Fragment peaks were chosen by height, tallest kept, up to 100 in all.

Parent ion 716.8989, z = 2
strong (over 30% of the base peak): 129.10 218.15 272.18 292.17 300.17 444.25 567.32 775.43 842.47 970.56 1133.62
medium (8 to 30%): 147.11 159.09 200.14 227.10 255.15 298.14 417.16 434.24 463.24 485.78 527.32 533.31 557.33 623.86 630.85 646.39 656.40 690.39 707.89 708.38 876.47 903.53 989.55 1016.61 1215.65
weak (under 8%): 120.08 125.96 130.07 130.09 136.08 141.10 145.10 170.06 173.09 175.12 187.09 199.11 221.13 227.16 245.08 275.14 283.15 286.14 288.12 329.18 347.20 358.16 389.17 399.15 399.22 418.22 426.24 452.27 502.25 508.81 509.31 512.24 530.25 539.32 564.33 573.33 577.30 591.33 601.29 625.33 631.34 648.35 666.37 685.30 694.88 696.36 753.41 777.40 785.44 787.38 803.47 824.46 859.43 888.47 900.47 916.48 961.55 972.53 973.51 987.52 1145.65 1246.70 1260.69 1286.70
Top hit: WIYKGEVLPEAK (confidence 0.99)
Chemical formula: C69H105N15O18
Calculated mass: 1431.7762 Da
Protein: Small ribosomal subunit protein uS3 (rpsC, A0A1M6G884)
Measured neutral mass: 1431.783 Da
Residues the ladder does not order: P9-E10
Identified fragments: 129.10 (y1-H2O) | 130.09 (y1-NH3) | 136.08 (immonium Y) | 147.11 (y1) | 159.09 (immonium W) | 199.11 (int. PE-CO) | 218.15 (y2) | 227.10 (int. PE) | 272.18 (a2) | 286.14 (int. GEV) | 292.17 (int. YK) | 298.14 (int. PEA) | 300.17 (b2) | 329.18 (y3-H2O) | 399.22 (int. GEVL) | 426.24 (y4-H2O) | 444.25 (y4) | 463.24 (b3) | 485.78 (y9^2) | 539.32 (y5-H2O) | 557.33 (y5) | 567.32 (y10^2) | 591.33 (b4) | 623.86 (y11^2) | 648.35 (b5) | 656.40 (y6) | 707.89 (prec-H2O^2) | 708.38 (prec-NH3^2) | 777.40 (b6) | 785.44 (y7) | 824.46 (y8-H2O) | 842.47 (y8) | 859.43 (b7-NH3) | 876.47 (b7) | 961.55 (a8) | 970.56 (y9) | 972.53 (b8-NH3) | 989.55 (b8) | 1133.62 (y10) | 1215.65 (b10) | 1246.70 (y11)

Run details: Origin (species): Desulfofundulus sp. TPOSR. Recorded for this sample: strain: TPOSR (DSM 110707); genome: GCF_011393055.1; material: cells; treatment: lactate (20 mM) as electron donor; time: mid-exponential phase. Protein digestion was performed with trypsin. The instrument in this experiment was Orbitrap Exploris 480; ions were fragmented by HCD.